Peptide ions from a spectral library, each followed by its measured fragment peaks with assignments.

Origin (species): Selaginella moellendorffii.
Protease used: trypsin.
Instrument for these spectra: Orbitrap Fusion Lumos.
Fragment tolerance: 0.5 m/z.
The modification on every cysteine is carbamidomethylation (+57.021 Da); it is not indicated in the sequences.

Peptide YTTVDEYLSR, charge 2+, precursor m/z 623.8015
192.15	39	?
237.18	40	a2
262.25	38	y2
265.17	60	b2
330.24	22	?
348.22	68	b3-H2O
375.34	52	y3
419.33	24	?
447.30	108	b4-H2O
465.29	37	b4
482.95	314	y8-H2O²⁺
492.08	72	y8²⁺
493.65	18	?
502.55	38	?
503.35	20	?
524.57	20	?
533.37	19	?
538.50	100	y4
539.54	28	y4 iso1
542.22	38	?
544.55	17	?
562.20	21	?
580.34	46	b5
581.34	20	b5 iso1
592.92	66	?
597.15	38	?
601.61	23	?
602.36	34	?
606.03	999	?
607.07	37	?
608.74	22	?
610.60	17	?
611.80	40	?
613.86	29	?
614.98	410	precursor-H2O²⁺
667.56	99	y5
668.53	47	y5 iso1
673.58	19	?
691.44	33	b6-H2O
692.42	26	?
709.65	27	b6
763.84	24	?
776.40	21	?
779.43	20	?
782.53	467	y6
783.52	186	y6 iso1
820.68	21	?
833.62	31	?
842.15	32	?
843.41	53	?
854.71	18	?
872.67	20	?
873.59	19	?
881.63	180	y7
882.62	52	y7 iso1
949.55	17	?
964.74	26	y8-H2O
965.80	20	y8-H2O iso1
967.69	27	b8-H2O
982.69	656	y8
983.69	285	y8 iso1
985.65	37	b8
1083.86	28	?
1084.79	23	?
Confidence: secure